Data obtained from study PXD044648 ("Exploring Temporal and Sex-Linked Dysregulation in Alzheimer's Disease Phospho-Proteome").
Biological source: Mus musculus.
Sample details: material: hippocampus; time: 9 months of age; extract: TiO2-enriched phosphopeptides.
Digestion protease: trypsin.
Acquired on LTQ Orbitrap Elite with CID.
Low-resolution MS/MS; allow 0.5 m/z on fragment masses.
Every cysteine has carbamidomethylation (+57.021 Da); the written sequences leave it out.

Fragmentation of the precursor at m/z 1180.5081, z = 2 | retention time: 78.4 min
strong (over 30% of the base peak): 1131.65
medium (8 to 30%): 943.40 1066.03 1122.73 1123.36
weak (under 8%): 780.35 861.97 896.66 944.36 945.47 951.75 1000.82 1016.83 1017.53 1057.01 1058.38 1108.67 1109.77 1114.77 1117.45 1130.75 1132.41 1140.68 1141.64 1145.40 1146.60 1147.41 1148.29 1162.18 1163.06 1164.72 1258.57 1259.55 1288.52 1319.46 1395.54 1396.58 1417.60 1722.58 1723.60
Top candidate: NDLQS[Phospho]PTEHISDYGFGGVMGR [99%]
Modified residues: phosphorylation on S5
Elemental formula: C97H147N28O37PS
Calculated mass: 2358.9940 Da
Mass error: +3.2 ppm
Bonds covered: 9 of 20
Taxon: Mus musculus
Precursor neutral mass: 2359.002 Da
Stretches of unproven order: L3-S5, P6-E8, G14-R21
Assigned peaks: y8 (780.35) | y16(2+) (861.97) | y9 (943.40) | y9+i (944.36) | y10 (1058.38) | y19(2+) (1066.03) | b10-98 (1117.45) | y20(2+) (1123.36) | precursor-98(2+) (1131.65) | y11 (1145.40) | y11+i (1146.60) | y12 (1258.57) | y12+i (1259.55) | b12-98 (1319.46) | y13 (1395.54) | y13+i (1396.58) | b12 (1417.60) | y16 (1722.58) | y16+i (1723.60)